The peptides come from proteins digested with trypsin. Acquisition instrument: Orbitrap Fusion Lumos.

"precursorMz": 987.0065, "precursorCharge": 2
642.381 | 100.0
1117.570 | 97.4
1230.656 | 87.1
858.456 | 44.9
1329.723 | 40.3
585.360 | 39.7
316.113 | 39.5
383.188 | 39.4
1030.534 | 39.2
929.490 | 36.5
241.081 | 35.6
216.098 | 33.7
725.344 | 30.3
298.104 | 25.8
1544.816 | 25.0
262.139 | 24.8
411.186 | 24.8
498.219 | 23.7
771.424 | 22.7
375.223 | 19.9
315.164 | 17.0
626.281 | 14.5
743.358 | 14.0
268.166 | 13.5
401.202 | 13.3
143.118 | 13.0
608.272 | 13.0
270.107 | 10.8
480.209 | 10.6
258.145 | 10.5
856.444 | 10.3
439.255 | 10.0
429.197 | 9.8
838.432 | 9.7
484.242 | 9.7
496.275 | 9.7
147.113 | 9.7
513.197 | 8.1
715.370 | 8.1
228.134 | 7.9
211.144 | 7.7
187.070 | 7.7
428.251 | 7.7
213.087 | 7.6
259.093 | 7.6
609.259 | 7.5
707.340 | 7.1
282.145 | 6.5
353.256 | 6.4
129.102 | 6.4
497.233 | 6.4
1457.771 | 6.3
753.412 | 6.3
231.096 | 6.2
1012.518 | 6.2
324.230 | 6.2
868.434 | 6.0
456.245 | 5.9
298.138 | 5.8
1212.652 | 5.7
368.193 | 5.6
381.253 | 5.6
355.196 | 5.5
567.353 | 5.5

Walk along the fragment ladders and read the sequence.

The neutral mass is 1971.998 Da for the 2+ precursor at m/z 987.0065.

For the y series, read from the C-terminus and start from water plus a proton (19.018):
y1 147.113: +128.095 = K
y2 262.139: +115.026 = D
y3 375.223: +113.084 = L/I
y5 585.360: +210.137 = a gap that could be L/I + P
y6 642.381: +57.021 = G
y7 771.424: +129.043 = E
y8 858.456: +87.032 = S
y9 929.490: +71.034 = A
y10 1030.534: +101.044 = T
y11 1117.570: +87.036 = S
y12 1230.656: +113.086 = L/I
y13 1329.723: +99.067 = V
y14 1457.771: +128.048 = Q
y15 1544.816: +87.045 = S
Taking the last y ion from MH+ leaves 428.19 = unidentified residues

b ions, from the N-terminus, starting at a proton (1.007):
b2 259.093: +258.086 = tentatively E + E
b3 316.113: +57.020 = G
b4 429.197: +113.084 = L/I
b(n) 743.358: +314.161 = a gap that could be K + W
b(n) 856.444: +113.086 = L/I

These steps get as far as {258.086}GLSQVLSTASEG{210.137}LDK, leaving the gaps open. L stands for leucine or isoleucine, which have the same mass.

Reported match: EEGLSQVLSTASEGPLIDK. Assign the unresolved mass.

258.086: EE, 258.085 by calculation
210.137: PL, 210.137 by calculation
Its calculated mass is 1972.000 Da, and the precursor gives 1971.998.

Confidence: 99%
Fragment matches:
m/z 129.102: y1-H2O
m/z 147.113: y1
m/z 187.070: int(EG)
m/z 211.144: int(PL)
m/z 216.098: int(SQ)
m/z 228.134: int(QV)
m/z 231.096: a2
m/z 241.081: b2-H2O
m/z 258.145: int(GLS)
m/z 259.093: b2
m/z 262.139: y2
m/z 268.166: int(GPL)
m/z 298.104: b3-H2O
m/z 315.164: int(SQV)
m/z 316.113: b3
m/z 324.230: int(PLI)
m/z 375.223: y3
m/z 401.202: a4
m/z 411.186: b4-H2O
m/z 428.251: int(LSQV)
m/z 429.197: b4
m/z 439.255: int(PLID)
m/z 456.245: y9-H2O^2
m/z 498.219: b5-H2O
m/z 567.353: y5-H2O
m/z 585.360: y5
m/z 626.281: b6-H2O
m/z 642.381: y6
m/z 725.344: b7-H2O
m/z 743.358: b7
m/z 753.412: y7-H2O
m/z 771.424: y7
m/z 838.432: b8-H2O
m/z 856.444: b8
m/z 858.456: y8
m/z 929.490: y9
m/z 1030.534: y10
m/z 1117.570: y11
m/z 1212.652: y12-H2O
m/z 1230.656: y12
m/z 1329.723: y13
m/z 1457.771: y14
m/z 1544.816: y15